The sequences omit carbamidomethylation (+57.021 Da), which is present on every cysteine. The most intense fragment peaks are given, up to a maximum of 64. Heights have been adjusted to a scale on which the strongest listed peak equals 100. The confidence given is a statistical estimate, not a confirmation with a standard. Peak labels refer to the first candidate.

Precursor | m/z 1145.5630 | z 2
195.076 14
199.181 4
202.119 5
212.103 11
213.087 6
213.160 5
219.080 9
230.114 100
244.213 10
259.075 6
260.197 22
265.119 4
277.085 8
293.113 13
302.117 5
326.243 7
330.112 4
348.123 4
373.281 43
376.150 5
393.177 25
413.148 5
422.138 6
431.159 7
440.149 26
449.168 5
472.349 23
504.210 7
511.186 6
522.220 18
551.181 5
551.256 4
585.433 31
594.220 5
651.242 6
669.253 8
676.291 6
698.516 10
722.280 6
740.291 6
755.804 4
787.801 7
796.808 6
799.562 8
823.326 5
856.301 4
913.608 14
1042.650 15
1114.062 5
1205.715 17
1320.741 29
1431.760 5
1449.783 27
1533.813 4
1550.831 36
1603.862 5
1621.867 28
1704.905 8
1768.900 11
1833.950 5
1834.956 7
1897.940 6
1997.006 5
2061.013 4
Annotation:
mz,ion
260.197,y2 +LK
373.281,y3 +L
472.349,y4 +V
585.433,y5 +L
698.516,y6 +I
799.562,y7 +T
913.608,y8 +N
1042.650,y9 +E
1205.715,y10 +Y
1320.741,y11 +D
1449.783,y12 +E
1550.831,y13 +T
1621.867,y14 +A
1768.900,y15 +M(+15.99)
1897.940,y16 +E
2061.013,y17 +Y
230.114,b2 +TQ
393.177,b3 +Y
522.220,b4 +E
669.253,b5 +M(+15.99)
740.291,b6 +A
1431.760,y12-H2O
1533.813,y13-NH3
1603.862,y14-H2O
1704.905,y15-CH4SO
1833.950,y16-CH4SO
1997.006,y17-CH4SO
212.103,b2-H2O
213.087,b2-NH3
376.150,b3-NH3
504.210,b4-H2O
651.242,b5-H2O
676.291,b6-CH4SO
722.280,b6-H2O
823.326,b7-H2O
202.119,a2
213.160,int LV
219.080,int M(+15.99)A
259.075,int EM(+15.99)-H2O
265.119,int YE-CO
277.085,int EM(+15.99)
293.113,int YE
326.243,int ILV
330.112,int EM(+15.99)A-H2O
348.123,int EM(+15.99)A
422.138,int YEM(+15.99)-H2O
440.149,int YEM(+15.99)
449.168,int EM(+15.99)AT
511.186,int YEM(+15.99)A
1834.956,y16-CH4SO 13C
Peptide call: TQYEM(+15.99)ATEDYENTILVLLK [near certain]
Mods: oxidation on M5
Elemental formula: C101H160N22O36S
Calculated mass: 2289.1086 Da
Precursor error: +1.2 ppm
Share of listed intensity explained: 89%
Bonds covered: 16 of 18
Protein match: Ras GTPase activating protein, putative (EHI_035800, C4LY07)
Protein positions: 24-42
Organism: Entamoeba histolytica

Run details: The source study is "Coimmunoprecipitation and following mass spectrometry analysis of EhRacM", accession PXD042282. Taxonomy: Entamoeba histolytica HM-1:IMSS. Recorded for this sample: strain: HM-1:IMSS; material: trophozoites; genotype: empty vector (pEhEx-HA mock); treatment: DSP crosslinking; medium: BIS medium; extract: anti-HA co-immunoprecipitation eluate. Digestion: trypsin. The spectra were recorded on Orbitrap Fusion Lumos.